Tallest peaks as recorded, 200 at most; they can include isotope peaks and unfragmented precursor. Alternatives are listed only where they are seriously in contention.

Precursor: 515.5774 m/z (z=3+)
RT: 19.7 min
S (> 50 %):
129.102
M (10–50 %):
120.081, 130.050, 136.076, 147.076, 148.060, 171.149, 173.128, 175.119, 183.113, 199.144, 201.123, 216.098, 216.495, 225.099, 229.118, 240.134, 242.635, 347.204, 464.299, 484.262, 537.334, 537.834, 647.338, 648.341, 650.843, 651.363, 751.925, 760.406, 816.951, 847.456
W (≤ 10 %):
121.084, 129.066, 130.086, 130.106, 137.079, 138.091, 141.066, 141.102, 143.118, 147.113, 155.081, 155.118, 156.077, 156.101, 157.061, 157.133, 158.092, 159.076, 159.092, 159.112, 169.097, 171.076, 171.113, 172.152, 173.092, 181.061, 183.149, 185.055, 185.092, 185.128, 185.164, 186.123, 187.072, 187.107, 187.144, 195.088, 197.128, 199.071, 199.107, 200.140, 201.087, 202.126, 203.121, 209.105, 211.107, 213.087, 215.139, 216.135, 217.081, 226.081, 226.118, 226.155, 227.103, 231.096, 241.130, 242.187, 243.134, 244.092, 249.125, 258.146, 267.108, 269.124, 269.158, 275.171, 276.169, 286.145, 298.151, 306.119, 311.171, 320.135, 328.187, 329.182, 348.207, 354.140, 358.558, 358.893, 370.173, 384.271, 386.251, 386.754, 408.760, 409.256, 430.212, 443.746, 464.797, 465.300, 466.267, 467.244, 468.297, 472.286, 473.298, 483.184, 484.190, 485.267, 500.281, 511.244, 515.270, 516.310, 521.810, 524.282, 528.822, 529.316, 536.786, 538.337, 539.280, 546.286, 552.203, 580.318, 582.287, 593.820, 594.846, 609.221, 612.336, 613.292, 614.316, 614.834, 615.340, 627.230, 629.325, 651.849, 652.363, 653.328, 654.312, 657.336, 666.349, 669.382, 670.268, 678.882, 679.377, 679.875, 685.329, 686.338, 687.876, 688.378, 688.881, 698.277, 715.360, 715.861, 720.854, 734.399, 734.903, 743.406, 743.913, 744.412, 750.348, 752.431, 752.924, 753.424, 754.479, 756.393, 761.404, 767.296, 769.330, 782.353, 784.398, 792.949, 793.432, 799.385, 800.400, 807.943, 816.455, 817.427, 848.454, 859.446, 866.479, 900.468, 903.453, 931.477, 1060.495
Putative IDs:
1. HSEESGASITRELE (confidence 0.99)
Molecular formula: C62H101N19O27
Monoisotopic mass: 1543.7114 Da
Bonds covered: 8 of 13
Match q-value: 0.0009
From protein: Large ribosomal subunit protein uL3 (AA0117_g3073, A0A177D6A5)
Protein positions: 137-150
Neutral mass: 1543.710 Da
Termini: one end was not made by the enzyme
Peak identities: 130.050 [y1-H2O] | 148.060 [y1] | 225.099 [b2] | 243.134 [y2-H2O] | 354.140 [b3] | 483.184 [b4] | 484.190 [b4 isotope] | 546.286 [y4] | 552.203 [b5-H2O] | 609.221 [b6-H2O] | 627.230 [b6] | 629.325 [y5-H2O] | 647.338 [y5] | 648.341 [y5 isotope] | 698.277 [b7] | 743.406 [y6-NH3] | 744.412 [y6-NH3 isotope] | 767.296 [b8-H2O] | 847.456 [y7] | 848.454 [y7 isotope] | 900.468 [y8-H2O]

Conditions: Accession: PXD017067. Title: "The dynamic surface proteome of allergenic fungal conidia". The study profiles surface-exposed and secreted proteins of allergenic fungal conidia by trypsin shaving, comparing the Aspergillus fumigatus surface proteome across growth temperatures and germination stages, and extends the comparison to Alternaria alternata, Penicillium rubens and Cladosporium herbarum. Experimental condition: organism: Alternaria alternata; material: resting conidia. Digestion of the proteins employed trypsin. The instrument used was Q Exactive.